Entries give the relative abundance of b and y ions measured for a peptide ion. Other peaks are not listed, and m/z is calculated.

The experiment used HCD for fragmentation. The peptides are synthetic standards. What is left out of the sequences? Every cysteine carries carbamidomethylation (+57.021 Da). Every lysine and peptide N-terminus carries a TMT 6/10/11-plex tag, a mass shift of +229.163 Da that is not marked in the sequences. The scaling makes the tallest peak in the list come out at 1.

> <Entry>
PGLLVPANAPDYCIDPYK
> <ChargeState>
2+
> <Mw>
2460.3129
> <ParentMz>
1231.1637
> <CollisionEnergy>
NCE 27
m/z (Th),height,assignment
376.276,0.080,y1
384.244,0.020,b2
497.328,0.110,b3
610.413,0.240,b4
636.392,1.000,y3
709.481,0.820,b5
751.419,0.060,y4
876.927,0.020,y13^2
991.614,0.040,b8
1024.533,0.010,y6
1062.651,0.080,b9
1187.597,0.050,y7
1274.731,0.040,b11
1399.677,0.030,y9
1470.714,0.010,y10
1752.846,0.060,y13
1825.936,0.040,b15
$$$$

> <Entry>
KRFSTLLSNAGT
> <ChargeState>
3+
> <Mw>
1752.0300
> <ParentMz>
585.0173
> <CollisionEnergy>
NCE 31
m/z (Th),height,assignment
120.066,0.190,y1
177.087,0.140,y2
489.318,0.010,b4^2
539.842,0.030,b5^2
596.384,0.130,b6^2
652.926,0.260,b7^2
696.442,0.330,b8^2
753.464,1.000,b9^2
788.982,0.410,b10^2
817.493,0.270,b11^2
$$$$

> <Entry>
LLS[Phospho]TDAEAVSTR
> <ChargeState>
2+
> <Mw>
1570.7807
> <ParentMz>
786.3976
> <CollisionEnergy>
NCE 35
m/z (Th),height,assignment
175.119,0.590,y1
276.167,0.100,y2
343.254,1.000,b1
363.199,0.120,y3
456.338,0.360,b2
462.267,0.130,y4
533.304,0.530,y5
662.347,0.070,y6
733.384,0.840,y7
839.411,0.040,b5
848.411,0.080,y8
949.458,0.170,y9
$$$$

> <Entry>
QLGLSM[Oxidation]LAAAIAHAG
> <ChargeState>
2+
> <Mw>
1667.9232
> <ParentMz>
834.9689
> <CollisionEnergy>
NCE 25
m/z (Th),height,assignment
284.135,0.710,y3
355.172,0.430,y4
358.229,0.130,b1
468.257,0.130,y5
471.313,0.080,b2
528.334,0.040,b3
539.294,0.120,y6
610.331,0.070,y7
641.418,0.070,b4
681.368,0.040,y8
761.934,0.700,b13^2
794.452,0.080,y9
797.453,1.000,b14^2
875.486,0.050,b6
988.570,0.050,b7
1059.607,0.100,b8
1130.644,0.110,b9
1198.625,0.040,y13
1201.681,0.130,b10
1311.709,0.050,y14
1314.765,0.230,b11
1385.802,0.310,b12
$$$$

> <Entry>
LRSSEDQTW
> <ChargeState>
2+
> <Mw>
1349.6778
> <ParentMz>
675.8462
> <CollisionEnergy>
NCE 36
m/z (Th),height,assignment
205.097,0.130,y1
306.145,0.100,y2
337.213,0.010,b4^2
401.735,0.070,b5^2
459.248,1.000,b6^2
523.277,0.200,b7^2
573.801,0.060,b8^2
673.419,0.010,b4
802.462,0.050,b5
917.489,0.340,b6
1045.548,0.090,b7
1146.595,0.020,b8
$$$$

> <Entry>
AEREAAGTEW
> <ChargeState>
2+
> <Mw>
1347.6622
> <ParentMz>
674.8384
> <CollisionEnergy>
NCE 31
m/z (Th),height,assignment
205.097,0.190,y1
301.207,0.070,b1
334.140,0.040,y2
393.719,0.070,b5^2
429.238,0.070,b6^2
430.250,0.060,b2
435.187,0.010,y3
457.748,0.080,b7^2
508.272,0.130,b8^2
572.793,1.000,b9^2
586.351,0.030,b3
634.283,0.020,y6
715.394,0.040,b4
786.431,0.030,b5
857.468,0.060,b6
914.489,0.090,b7
919.427,0.110,y8
1015.537,0.090,b8
1048.469,0.070,y9
1144.580,0.190,b9
$$$$

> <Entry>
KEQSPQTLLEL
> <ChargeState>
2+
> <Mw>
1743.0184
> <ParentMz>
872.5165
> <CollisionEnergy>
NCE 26
m/z (Th),height,assignment
261.145,0.020,y2
374.229,0.020,y3
578.840,0.100,b6^2
587.428,0.020,b1
629.364,0.390,b7^2
685.906,0.810,b8^2
716.471,0.020,b2
742.448,0.900,b9^2
806.969,1.000,b10^2
813.472,0.040,y7
844.529,0.030,b3
931.561,0.080,b4
1156.673,0.030,b6
1257.720,0.020,b7
1370.804,0.020,b8
$$$$

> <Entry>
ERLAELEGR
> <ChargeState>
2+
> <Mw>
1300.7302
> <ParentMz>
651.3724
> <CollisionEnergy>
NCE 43
m/z (Th),height,assignment
175.119,0.520,y1
232.140,1.000,y2
350.221,0.050,b4^2
359.213,0.150,b1
361.183,0.060,y3
414.742,0.190,b5^2
471.285,0.060,b6^2
472.270,0.070,y8^2
474.267,0.250,y4
515.314,0.090,b2
535.806,0.110,b7^2
564.317,0.060,b8^2
603.310,0.050,y5
674.347,0.120,y6
699.435,0.040,b4
787.431,0.190,y7
828.478,0.180,b5
941.562,0.040,b6
1070.604,0.070,b7
$$$$

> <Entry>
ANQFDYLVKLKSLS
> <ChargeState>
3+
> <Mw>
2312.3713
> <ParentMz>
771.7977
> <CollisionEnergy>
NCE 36
m/z (Th),height,assignment
301.207,0.295,b1
415.250,0.179,b2
543.309,0.256,b3
567.387,0.231,y6^2
616.921,0.205,y7^2
663.424,0.282,y4
673.463,0.115,y8^2
690.377,0.103,b4
754.994,1.000,y9^2
769.443,0.500,b9^2
776.508,0.321,y5
805.404,0.936,b5
812.508,0.128,y10^2
825.985,0.192,b10^2
886.042,0.115,y11^2
950.071,0.038,y12^2
968.468,0.218,b6
1007.093,0.154,y13^2
1048.130,0.026,b12^2
1081.552,0.154,b7
1133.766,0.141,y6
1180.620,0.103,b8
1232.834,0.103,y7
1345.918,0.026,y8
$$$$